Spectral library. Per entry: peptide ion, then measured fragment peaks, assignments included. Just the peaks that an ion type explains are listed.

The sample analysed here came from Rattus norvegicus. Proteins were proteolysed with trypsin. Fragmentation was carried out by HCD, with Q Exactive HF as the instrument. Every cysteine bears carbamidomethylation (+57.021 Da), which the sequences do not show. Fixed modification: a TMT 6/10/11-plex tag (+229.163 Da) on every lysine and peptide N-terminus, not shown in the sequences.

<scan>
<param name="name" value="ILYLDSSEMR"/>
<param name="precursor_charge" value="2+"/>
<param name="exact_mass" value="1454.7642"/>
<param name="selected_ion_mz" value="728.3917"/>
<mz_array>102.056 104.053 112.087 136.076 158.093 175.119 230.171 289.133 306.161 315.260 343.255 456.340 609.267 619.409 719.392 724.293 732.490 837.375 847.514 934.539 1000.441 1021.575 1113.530 1122.618 1132.601 1150.617 1281.646</mz_array>
<intensity_array>12 9 5 9 8 35 100 9 40 25 39 21 55 18 9 6 9 8 41 6 16 7 28 4 5 15 5</intensity_array>
<assignment>"E immonium" "M immonium" "R-NH3 immonium" "Y immonium" "y1-NH3" "y1" "whole tag" "y2-NH3" "y2" "a1" "b1" "b2" "y5" "b3" "precursor-H2O++" "y6" "b4" "y7" "b5" "b6" "y8" "b7" "y9" "a8" "b8-H2O" "b8" "b9"</assignment>
</scan>
Estimated probability: 0.99

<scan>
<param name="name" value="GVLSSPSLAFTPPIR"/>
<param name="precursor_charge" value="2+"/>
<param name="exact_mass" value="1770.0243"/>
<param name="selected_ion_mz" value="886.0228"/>
<mz_array>120.081 175.119 230.171 287.193 358.266 386.260 465.283 482.311 499.345 586.378 673.411 801.464 877.018 970.583 1041.613 1098.635 1185.666 1188.687 1272.698 1289.736 1385.779</mz_array>
<intensity_array>36 40 100 26 32 64 43 37 39 31 37 8 19 14 13 39 16 12 31 25 26</intensity_array>
<assignment>"F immonium" "y1" "whole tag" "b1" "a2" "b2" "y4-NH3" "y4" "b3" "b4" "b5" "y7" "precursor-H2O++" "b8" "b9" "y10" "y11" "b10" "y12" "b11" "y13"</assignment>
</scan>
Estimated probability: 0.99

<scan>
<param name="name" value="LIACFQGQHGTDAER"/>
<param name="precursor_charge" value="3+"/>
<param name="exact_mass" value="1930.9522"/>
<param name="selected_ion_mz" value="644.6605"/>
<mz_array>101.072 110.072 120.081 133.044 158.093 175.119 186.088 195.089 230.171 276.136 315.261 343.255 375.199 393.182 448.205 448.699 456.340 485.723 490.230 527.377 541.239 591.275 638.654 638.986 642.840 648.297 659.409 671.357 687.408 768.323 779.393 785.355 795.363 806.478 834.477 896.384 913.416 953.406 962.535 970.430 1019.564 1081.473 1098.503 1119.622 1147.606</mz_array>
<intensity_array>35 87 88 23 10 58 10 6 69 11 8 27 58 47 7 7 25 13 7 47 8 13 5 26 6 100 12 8 87 6 18 51 6 10 29 7 6 6 19 44 22 8 8 6 25</intensity_array>
<assignment>"Q immonium" "H immonium" "F immonium" "C(cam) immonium" "y1-NH3" "y1" "int QG" "int HG" "whole tag" "int FQ" "a1" "b1" "y3" "y7++" "y8-H2O++" "y8-NH3++" "b2" "y9++" "y4" "b3" "y10-NH3++" "y5" "precursor-H2O+++" "precursor-NH3+++" "b9++" "y6" "a4" "b10++" "b4" "y7-NH3" "b12++" "y7" "y14++" "a5" "b5" "y8-NH3" "y8" "y9-NH3" "b6" "y9" "b7" "y10-NH3" "y10" "a8" "b8"</assignment>
</scan>
Estimated probability: 0.99

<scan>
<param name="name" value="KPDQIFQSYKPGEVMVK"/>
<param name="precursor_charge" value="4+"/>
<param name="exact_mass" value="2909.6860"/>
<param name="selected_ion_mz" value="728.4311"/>
<mz_array>101.072 102.056 120.082 136.076 230.170 294.218 341.149 376.276 400.258 464.287 475.345 494.791 520.831 587.435 594.362 606.385 641.388 641.717 658.400 673.420 701.914 705.457 723.933 724.176 724.423 736.084 754.955 769.114 774.929 798.468 853.978 862.496 891.515 936.031 962.078 988.576 992.571 1048.100 1056.602 1162.647</mz_array>
<intensity_array>4 2 6 8 27 14 3 21 100 18 10 3 25 10 20 12 5 28 13 7 7 11 8 12 16 12 6 8 2 19 6 17 3 24 6 41 6 3 23 12</intensity_array>
<assignment>"Q immonium" "E immonium" "F immonium" "Y immonium" "whole tag" "b1++" "int PDQ" "y1" "b3++" "b4++" "y2" "y7++" "b5++" "b1" "b6++" "y3" "int KPGE" "b10+++" "b7++" "y8++" "b8++" "y4" "precursor-H2O++++" "precursor-NH3++++" "precursor-NH3++++ 13C" "b13+++" "y9++" "b14+++" "b9-NH3++" "y10++" "y11-NH3++" "y11++" "y6" "y12++" "b10++" "y7" "y13++" "y14-NH3++" "y14++" "y16++"</assignment>
</scan>
Estimated probability: 0.99

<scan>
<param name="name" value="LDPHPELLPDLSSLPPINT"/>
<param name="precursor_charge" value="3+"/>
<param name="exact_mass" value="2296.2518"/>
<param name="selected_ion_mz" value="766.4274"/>
<mz_array>102.055 110.072 183.149 185.093 195.113 211.144 213.088 216.099 217.082 230.170 234.109 235.118 308.198 325.186 326.171 340.187 343.254 422.241 444.247 453.270 458.283 459.747 461.216 516.289 523.287 524.277 541.299 572.832 574.297 665.350 678.873 687.388 692.393 735.413 769.925 778.926 813.443 822.455 869.987 918.496 1031.567 1144.659</mz_array>
<intensity_array>3 4 7 6 5 5 8 11 7 21 10 5 16 5 9 5 3 19 9 5 89 7 4 20 6 9 100 23 8 4 23 10 20 10 8 6 19 6 7 4 6 21</intensity_array>
<assignment>"y1-H2O" "H immonium" "int LP-CO" "int DP-CO" "int PP" "int LP" "int DP" "y2-H2O" "y2-NH3" "whole tag" "y2" "int PH" "int LPP" "int PIN" "int LPD" "int PEL" "b1" "int PPIN" "y4" "int PELL" "b2" "b6++" "int PHPE" "b7++" "y5-H2O" "y5-NH3" "y5" "b8++" "int PHPEL" "int PELLPD" "b10++" "int PHPELL" "b4" "b11++" "b12-H2O++" "b12++" "b13-H2O++" "b13++" "b14-H2O++" "b6" "b7" "b8"</assignment>
</scan>
Estimated probability: 0.99

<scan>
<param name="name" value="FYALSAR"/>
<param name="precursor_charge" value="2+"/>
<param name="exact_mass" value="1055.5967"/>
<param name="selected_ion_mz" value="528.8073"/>
<mz_array>112.087 120.082 158.093 159.077 175.119 229.130 230.170 246.156 316.160 333.188 349.245 377.240 512.309 517.312 519.802 540.304 611.341 680.374 724.426 793.448 811.456 882.485</mz_array>
<intensity_array>21 7 36 12 100 17 76 8 17 9 16 38 9 14 13 26 62 33 53 10 34 16</intensity_array>
<assignment>"R-NH3 immonium" "F immonium" "y1-NH3" "int SA" "y1" "y2-NH3" "whole tag" "y2" "y3-NH3" "y3" "a1" "b1" "a2" "y5" "precursor-H2O++" "b2" "b3" "y6" "b4" "b5-H2O" "b5" "b6"</assignment>
</scan>
Estimated probability: 0.99